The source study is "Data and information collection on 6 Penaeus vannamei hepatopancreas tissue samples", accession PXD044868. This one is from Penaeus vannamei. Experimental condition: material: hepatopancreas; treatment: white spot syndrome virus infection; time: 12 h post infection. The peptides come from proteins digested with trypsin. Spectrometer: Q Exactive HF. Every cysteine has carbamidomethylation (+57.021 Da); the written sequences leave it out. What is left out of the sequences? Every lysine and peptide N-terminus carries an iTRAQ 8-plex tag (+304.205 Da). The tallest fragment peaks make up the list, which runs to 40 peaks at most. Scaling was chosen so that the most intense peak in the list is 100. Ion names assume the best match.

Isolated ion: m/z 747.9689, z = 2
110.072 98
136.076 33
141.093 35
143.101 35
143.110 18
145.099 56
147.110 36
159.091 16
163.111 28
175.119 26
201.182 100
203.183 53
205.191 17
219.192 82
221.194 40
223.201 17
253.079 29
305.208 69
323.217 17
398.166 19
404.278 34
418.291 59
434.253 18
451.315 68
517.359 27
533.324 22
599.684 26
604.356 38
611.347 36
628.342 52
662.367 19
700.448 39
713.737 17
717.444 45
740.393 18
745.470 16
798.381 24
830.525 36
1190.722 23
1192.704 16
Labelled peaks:
418.291  b1+
451.315  y1+
517.359  b2+
ID: LVRELEK (prob. 45%)
Measured neutral mass: 1493.923 Da